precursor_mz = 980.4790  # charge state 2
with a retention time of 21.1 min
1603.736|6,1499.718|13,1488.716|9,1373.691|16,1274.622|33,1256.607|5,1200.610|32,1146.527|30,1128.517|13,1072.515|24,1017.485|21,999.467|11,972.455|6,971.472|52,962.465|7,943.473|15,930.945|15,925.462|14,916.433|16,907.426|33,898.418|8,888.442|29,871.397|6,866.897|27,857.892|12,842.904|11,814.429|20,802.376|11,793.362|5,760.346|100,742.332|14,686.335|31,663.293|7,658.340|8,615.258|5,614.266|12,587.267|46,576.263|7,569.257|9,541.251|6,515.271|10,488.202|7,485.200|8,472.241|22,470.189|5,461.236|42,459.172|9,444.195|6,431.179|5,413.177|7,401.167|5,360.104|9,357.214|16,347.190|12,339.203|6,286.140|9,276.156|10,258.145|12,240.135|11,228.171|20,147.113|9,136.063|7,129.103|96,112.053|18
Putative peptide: VKEDDVKEEKPSDNAEK (firm, 99%)
PTMs: none; Molecular formula: C81H134N22O34; Calculated monoisotopic mass: 1958.9433 Da; Precursor error: +0.1 ppm; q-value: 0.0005; Observed mass: 1958.943 Da; Order not fixed by the main ion series: none
Labelled peaks: y(1) (147.113), y(2) (276.156), y(3) (347.190), y(4) (461.236), y(5) (576.263), y(6) (663.293), y(7) (760.346), y(8) (888.442), y(9) (1017.485), y(10) (1146.527), y(11) (1274.622), y(12) (1373.691), y(13) (1488.716), y(14) (1603.736), y(14)^2 (802.376), y(15)^2 (866.897), y(16)^2 (930.945), b(2) (228.171), b(3) (357.214), b(4) (472.241), b(5) (587.267), b(6) (686.335), b(7) (814.429), b(8) (943.473), b(9) (1072.515), b(10) (1200.610), b(13) (1499.718), b(15)^2 (842.904), b(16)^2 (907.426), y(1)-H2O (129.103), y(2)-H2O (258.145), y(7)-H2O (742.332), y(9)-H2O (999.467), y(10)-H2O (1128.517), y(11)-H2O (1256.607), y(15)-H2O^2 (857.892), b(3)-H2O (339.203), b(5)-H2O (569.257), b(8)-H2O (925.462), b(16)-H2O^2 (898.418), a(6) (658.340), p-H2O^2 (971.472), internal-EDD (360.104), internal-EDDV (459.172), internal-PSDNA (485.200), internal-KEDD (488.202)

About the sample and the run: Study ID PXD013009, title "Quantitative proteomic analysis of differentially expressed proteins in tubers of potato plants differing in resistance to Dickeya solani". Sampled organism(s): Solanum tuberosum. Experimental condition: material: tuber tissue. The protease here was trypsin. Which instrument? Q Exactive.